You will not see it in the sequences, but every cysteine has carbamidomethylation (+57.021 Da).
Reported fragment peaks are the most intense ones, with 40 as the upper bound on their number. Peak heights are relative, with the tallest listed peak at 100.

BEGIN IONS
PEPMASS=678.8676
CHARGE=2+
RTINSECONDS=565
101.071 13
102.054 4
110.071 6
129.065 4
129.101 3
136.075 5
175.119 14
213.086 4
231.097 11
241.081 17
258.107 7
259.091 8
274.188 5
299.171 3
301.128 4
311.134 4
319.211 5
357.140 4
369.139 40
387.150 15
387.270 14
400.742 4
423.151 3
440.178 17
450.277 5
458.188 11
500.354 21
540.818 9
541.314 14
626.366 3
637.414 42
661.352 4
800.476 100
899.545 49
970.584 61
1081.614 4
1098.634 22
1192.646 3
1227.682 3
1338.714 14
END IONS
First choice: EEQAVYHLLVR - secure
Mods: none | Molecular formula: C61H97N17O18 | Calculated mass: 1355.7197 Da | Error: +0.7 ppm | Bond coverage: 10 of 10 | Order not fixed by the main ion series: none
Peak identities:
immonium Q: 101.071
a1: 102.054
immonium H: 110.071
immonium Y: 136.075
y1: 175.119
a2: 231.097
b2-H2O: 241.081
internal-EQ: 258.107
b2: 259.091
y2: 274.188
internal-QAV: 299.171
internal-YH: 301.128
y5 2+: 319.211
b3-H2O: 369.139
b3: 387.150
y3: 387.270
y6 2+: 400.742
b4-H2O: 440.178
y7 2+: 450.277
b4: 458.188
y4: 500.354
y9-NH3 2+: 541.314
y5: 637.414
y6: 800.476
y7: 899.545
y8: 970.584
y9-NH3: 1081.614
y9: 1098.634
y10: 1227.682

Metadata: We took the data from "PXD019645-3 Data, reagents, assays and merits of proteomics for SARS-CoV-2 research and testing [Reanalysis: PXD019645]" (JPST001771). Sample conditions: material: cells. Digested with trypsin. Analysis was carried out on Orbitrap Fusion Lumos.